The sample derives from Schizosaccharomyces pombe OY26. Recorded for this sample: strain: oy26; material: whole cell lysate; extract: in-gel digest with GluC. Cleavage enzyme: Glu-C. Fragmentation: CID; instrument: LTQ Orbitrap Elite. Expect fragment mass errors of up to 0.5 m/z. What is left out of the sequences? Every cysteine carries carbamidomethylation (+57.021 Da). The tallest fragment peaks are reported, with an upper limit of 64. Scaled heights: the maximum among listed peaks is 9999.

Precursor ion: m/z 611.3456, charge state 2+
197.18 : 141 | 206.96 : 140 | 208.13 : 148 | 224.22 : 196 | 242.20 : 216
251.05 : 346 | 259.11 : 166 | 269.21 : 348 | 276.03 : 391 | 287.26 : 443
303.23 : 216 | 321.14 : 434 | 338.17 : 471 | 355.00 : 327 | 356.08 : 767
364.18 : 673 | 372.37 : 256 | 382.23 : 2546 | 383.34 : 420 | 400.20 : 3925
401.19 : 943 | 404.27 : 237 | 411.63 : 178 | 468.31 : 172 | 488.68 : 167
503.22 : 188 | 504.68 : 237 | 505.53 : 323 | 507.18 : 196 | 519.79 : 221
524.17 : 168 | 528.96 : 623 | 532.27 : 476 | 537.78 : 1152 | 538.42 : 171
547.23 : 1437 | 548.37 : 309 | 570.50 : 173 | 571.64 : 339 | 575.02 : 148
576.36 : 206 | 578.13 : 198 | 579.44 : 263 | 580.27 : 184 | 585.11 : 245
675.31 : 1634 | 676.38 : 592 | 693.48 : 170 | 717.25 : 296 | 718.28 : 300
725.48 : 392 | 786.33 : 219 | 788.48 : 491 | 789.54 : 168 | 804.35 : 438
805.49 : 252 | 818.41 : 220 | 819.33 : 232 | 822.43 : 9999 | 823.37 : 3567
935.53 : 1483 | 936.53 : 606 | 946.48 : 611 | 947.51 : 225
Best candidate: GTKLPGYTKKE - very strong, 99%
Elemental formula: C55H92N14O17
Precursor error: +0.1 ppm
Cleavages seen: 7 of 10
Protein: Protein arg11, mitochondrial (arg11, P31318)
Residues: 608-618
Peak annotations:
* 276.03 = y(2)
* 404.27 = y(3)
* 725.48 = y(6)
* 822.43 = y(7)
* 935.53 = y(8)
* 287.26 = b(3)
* 400.20 = b(4)
* 717.25 = b(7)
* 818.41 = b(8)
* 946.48 = b(9)
* 537.78 = b(10)^2
* 804.35 = y(7)-18
* 269.21 = b(3)-18
* 382.23 = b(4)-18
* 372.37 = a(4)
* 401.19 = b(4) M+1
* 823.37 = y(7) M+1
* 936.53 = y(8) M+1
* 947.51 = b(9) M+1